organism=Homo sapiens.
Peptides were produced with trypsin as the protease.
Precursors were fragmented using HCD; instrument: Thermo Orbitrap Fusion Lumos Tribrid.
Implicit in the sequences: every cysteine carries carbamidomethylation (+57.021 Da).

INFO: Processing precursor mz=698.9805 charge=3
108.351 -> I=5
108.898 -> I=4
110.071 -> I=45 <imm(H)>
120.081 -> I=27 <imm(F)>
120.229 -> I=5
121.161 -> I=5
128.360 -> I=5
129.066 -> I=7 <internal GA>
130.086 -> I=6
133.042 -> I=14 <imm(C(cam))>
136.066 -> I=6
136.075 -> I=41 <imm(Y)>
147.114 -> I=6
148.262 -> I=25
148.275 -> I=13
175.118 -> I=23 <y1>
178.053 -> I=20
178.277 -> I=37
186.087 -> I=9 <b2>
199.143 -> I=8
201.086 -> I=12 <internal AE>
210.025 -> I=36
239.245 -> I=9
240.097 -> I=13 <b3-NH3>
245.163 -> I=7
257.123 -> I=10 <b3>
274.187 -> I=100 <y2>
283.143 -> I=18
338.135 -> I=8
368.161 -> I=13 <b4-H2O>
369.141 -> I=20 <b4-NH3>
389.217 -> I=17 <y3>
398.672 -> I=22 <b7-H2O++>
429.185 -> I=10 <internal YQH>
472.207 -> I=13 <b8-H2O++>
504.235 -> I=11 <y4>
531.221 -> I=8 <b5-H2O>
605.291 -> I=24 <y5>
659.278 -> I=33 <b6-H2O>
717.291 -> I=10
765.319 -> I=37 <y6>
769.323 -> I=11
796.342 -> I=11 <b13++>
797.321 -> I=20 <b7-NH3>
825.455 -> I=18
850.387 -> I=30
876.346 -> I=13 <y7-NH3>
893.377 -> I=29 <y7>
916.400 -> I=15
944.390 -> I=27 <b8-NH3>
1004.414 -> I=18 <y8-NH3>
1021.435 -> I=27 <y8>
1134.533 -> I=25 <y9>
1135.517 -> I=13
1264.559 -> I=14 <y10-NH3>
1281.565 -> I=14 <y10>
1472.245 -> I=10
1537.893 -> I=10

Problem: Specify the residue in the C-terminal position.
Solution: R, that is, arginine.

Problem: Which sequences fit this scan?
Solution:
  QGAEYQHFIQQCTDDVR | 0.99